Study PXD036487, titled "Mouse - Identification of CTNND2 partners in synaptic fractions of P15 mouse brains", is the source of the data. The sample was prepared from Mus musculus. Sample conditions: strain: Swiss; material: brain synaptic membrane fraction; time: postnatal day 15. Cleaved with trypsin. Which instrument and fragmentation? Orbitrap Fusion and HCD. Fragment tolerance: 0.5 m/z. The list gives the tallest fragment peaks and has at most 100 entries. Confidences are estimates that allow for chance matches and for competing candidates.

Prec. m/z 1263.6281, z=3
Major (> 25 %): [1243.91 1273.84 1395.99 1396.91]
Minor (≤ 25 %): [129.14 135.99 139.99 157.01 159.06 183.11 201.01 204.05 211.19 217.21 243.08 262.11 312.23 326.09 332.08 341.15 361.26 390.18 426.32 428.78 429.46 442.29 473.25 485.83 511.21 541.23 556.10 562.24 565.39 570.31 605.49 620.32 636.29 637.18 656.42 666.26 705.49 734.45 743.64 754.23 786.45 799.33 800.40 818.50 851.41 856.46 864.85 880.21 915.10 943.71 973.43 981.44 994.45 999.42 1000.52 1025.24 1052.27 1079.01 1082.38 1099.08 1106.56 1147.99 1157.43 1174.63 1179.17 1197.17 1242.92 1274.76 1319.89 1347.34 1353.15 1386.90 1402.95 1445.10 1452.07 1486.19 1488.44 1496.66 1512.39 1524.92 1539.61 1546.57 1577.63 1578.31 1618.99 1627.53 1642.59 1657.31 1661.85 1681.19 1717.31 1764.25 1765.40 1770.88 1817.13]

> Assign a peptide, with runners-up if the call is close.
FPLDYYSIPFPTPTTPLTGRDGSLASNPYSGDLTK [confident, 99%]

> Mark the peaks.
y3 = 361.26, y6 = 620.32, y9 = 994.45, y14++ = 705.49, y15 = 1524.92, y20++ = 1025.24, y23++ = 1174.63, y25++ = 1273.84, y26++ = 1347.34, y27++ = 1395.99, y30++ = 1577.63, b4 = 473.25, b5 = 636.29, b6 = 799.33, b8 = 999.42, b10 = 1243.91, y27-H2O++ = 1386.90, b8-H2O = 981.44, a2 = 217.21, b6 iso1 = 800.40, b8 iso1 = 1000.52